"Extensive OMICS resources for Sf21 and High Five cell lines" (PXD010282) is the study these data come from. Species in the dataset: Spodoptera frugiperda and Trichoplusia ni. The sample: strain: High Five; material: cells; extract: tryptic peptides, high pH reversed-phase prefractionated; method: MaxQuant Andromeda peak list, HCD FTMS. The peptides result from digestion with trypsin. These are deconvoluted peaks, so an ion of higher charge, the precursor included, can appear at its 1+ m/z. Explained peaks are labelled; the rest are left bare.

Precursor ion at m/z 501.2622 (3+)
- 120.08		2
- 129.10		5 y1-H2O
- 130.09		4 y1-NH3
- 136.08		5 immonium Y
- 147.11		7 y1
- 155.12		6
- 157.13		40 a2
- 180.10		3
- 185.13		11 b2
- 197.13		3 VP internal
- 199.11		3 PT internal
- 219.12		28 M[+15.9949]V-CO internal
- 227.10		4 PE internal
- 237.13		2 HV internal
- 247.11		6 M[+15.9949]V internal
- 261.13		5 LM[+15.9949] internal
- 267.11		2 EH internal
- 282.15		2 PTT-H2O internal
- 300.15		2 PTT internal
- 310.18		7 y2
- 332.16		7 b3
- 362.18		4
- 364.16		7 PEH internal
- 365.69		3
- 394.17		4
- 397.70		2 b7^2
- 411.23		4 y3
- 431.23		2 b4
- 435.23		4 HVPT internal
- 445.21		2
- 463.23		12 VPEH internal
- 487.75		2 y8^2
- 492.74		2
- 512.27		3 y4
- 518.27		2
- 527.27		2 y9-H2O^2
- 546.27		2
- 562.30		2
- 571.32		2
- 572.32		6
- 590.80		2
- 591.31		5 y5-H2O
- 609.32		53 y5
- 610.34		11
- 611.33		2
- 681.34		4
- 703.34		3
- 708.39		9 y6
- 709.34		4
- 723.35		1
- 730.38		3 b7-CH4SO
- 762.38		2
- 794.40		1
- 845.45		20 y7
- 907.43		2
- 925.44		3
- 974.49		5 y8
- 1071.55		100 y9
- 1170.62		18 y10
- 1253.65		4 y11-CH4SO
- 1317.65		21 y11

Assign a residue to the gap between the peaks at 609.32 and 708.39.
Observed 99.07, residue mass 99.07, matched to valine (V).

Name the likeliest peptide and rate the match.
ALM[+15.9949]VPEHVPTTYK
Conf.: firm, 99%

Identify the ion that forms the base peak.
The annotation at m/z 1071.55 is y9, which stands for the last 9 residues (PEHVPTTYK), charge 1+.